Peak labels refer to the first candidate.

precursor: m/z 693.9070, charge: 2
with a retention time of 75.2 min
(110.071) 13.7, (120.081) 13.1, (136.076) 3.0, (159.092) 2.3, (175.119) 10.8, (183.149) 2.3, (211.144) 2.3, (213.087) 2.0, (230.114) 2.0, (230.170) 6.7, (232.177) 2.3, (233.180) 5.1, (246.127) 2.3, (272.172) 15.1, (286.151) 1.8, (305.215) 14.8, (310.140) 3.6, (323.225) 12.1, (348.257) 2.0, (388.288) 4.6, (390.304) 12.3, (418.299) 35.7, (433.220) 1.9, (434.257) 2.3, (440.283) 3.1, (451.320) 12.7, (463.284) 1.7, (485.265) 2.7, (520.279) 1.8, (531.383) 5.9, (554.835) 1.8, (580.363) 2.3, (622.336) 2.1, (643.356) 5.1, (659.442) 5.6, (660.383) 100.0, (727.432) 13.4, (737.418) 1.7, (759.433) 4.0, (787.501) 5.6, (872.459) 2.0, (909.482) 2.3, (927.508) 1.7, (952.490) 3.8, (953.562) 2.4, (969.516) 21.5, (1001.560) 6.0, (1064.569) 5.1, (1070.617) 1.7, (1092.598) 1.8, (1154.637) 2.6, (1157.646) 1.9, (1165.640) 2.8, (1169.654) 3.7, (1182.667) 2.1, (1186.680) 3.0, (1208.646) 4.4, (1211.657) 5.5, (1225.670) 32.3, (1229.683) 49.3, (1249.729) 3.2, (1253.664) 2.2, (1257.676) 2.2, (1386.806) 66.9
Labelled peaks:
* 175.12 = y1 +R
* 660.38 = y5
* 872.46 = y7 +PD
* 969.52 = y8 +P
* 485.27 = y8 2+
* 418.30 = b1 +[TMTpro]-L
* 727.43 = b4 +PPD
* 286.15 = y2-NH3
* 433.22 = y3-NH3
* 643.36 = y5-NH3
* 952.49 = y8-NH3
* 390.30 = a1
* 1386.81 = precursor
* 310.14 = internal-PPD
* 520.28 = internal-PPDPL
* 120.08 = immonium F
* 305.22 = whole tag
Candidate: [TMTpro]-LPPDPLFQR (0.98)
Mods: a TMTpro tag on the N-terminus | Elemental formula: C59[13C]7H104N14[15N]2O16 | Monoisotopic mass: 1385.7992 Da | Error: +0.2 ppm | Explained intensity: 54% | Bonds covered: 4 of 8 | Source protein: Leucine-rich repeat and fibronectin type-III domain-containing protein 5 (Lrfn5, D4A1J9) | Location: 210-218 | Precursor neutral mass: 1385.799 Da | Order taken from the database: P3-D4, P5-Q8

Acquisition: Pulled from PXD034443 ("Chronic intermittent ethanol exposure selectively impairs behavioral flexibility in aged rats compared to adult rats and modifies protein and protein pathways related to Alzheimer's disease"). The material is from Rattus norvegicus. Sample conditions: material: hippocampus; time: aged (70 weeks old at start); tmt mix: ethanol gavage and water gavage rats; fraction: 7. Enzyme used for proteolysis: trypsin. Acquisition was done on Q Exactive HF.